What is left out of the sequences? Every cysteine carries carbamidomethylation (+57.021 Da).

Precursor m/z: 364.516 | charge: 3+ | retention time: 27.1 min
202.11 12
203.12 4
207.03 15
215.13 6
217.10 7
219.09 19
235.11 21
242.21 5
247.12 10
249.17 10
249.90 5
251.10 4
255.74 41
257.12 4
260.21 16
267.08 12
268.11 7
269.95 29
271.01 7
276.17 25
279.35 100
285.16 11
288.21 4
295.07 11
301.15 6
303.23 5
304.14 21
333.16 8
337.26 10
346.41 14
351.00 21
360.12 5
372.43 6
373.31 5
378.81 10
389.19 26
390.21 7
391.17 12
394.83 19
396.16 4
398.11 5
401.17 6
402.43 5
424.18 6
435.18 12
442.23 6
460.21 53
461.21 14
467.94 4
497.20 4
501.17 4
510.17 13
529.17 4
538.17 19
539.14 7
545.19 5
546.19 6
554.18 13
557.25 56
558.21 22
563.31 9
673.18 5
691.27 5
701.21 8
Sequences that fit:
1. GT[-18.0106]YPHYMLK, 85%
Calculated mass: 1090.5270 Da | Source protein: Glutamine--fructose-6-phosphate aminotransferase [isomerizing] (glmS, P0CI73) | Position in protein: 246-254 | Order not fixed by the main ion series: G1-Y3, L8-K9
Peak labels: [(269.95, "b5 2+"), (276.17, "a3"), (351.00, "b6 2+"), (304.14, "b3"), (538.17, "b5"), (394.83, "y6 2+"), (260.21, "y2"), (346.41, "y5 2+"), (554.18, "y4"), (391.17, "y3"), (701.21, "b6"), (539.14, "b5 M+1"), (401.17, "b4"), (691.27, "y5")]

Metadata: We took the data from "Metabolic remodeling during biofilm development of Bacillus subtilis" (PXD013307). Species of origin: Bacillus subtilis subsp. subtilis NCIB 3610 = ATCC 6051 = DSM 10. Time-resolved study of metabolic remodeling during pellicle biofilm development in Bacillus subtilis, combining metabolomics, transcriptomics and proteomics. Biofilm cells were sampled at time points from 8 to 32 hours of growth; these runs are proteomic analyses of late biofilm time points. Recorded for this sample: strain: NCIB 3610; material: pellicle biofilm cells; time: 32 h. Peptides were generated by digestion with trypsin. Fragmentation: HCD. The fragment scans are low resolution (about ±0.5 m/z).